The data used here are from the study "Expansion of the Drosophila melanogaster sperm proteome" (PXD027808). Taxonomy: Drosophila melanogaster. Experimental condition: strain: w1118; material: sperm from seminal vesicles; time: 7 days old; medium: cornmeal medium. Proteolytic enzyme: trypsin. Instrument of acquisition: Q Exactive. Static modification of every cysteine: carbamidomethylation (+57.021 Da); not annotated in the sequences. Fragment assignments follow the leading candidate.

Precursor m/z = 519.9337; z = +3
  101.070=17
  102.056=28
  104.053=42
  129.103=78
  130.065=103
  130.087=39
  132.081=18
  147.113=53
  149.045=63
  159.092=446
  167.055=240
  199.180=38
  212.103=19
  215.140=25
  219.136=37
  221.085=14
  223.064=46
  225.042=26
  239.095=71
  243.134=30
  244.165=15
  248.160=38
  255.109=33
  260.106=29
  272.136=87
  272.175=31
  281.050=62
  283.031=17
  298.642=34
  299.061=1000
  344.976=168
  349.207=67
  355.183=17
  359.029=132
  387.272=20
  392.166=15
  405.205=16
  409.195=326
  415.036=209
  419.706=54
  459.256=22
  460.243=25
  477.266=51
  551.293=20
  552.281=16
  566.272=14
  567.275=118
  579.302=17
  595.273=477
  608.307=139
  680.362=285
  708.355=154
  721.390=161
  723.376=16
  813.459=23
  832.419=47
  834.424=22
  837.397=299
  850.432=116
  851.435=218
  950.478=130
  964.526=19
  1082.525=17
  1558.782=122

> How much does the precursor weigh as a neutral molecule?
A neutral mass of 1556.779 Da follows from (m/z − 1.00728) × 3.

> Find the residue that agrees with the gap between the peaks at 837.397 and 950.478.
They sit 113.081 apart, and that matches leucine or isoleucine (L/I) (residue mass 113.084).

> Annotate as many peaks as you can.
y(1): 147.113
y(2): 248.160
y(3): 349.207
y(4): 477.266
y(5): 608.307
y(6): 721.390
y(7): 850.432
b(2): 272.136
b(3): 409.195
b(4): 595.273
b(5): 708.355
b(6): 837.397
b(7): 950.478
y(1)-H2O: 129.103
y(1)-NH3: 130.087
y(4)-H2O: 459.256
y(4)-NH3: 460.243
y(7)-H2O: 832.419
b(2)-NH3: 255.109
b(3)-NH3: 392.166
a(4): 567.275
a(5): 680.362
int(IE-CO): 215.140
int(IE): 243.134
int(MQ): 260.106
int(HWIE): 566.272
imm(Q): 101.070
imm(E): 102.056
imm(M): 104.053
imm(W): 159.092

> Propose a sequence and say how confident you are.
1) DRHWIELMQTTK (99%)

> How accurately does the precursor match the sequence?
Using the theoretical m/z of 519.9329, one obtains an error of +1.5 ppm.

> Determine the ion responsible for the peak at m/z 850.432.
The ion observed at m/z 850.432 is y(7). It represents the last 7 residues (ELMQTTK), charge 1+.

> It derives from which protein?
Male fertility factor kl5 (kl-5, Q5LJN5), residues 1456 to 1467.

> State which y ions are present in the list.
y1, y2, y3, y4, y5, y6 and y7.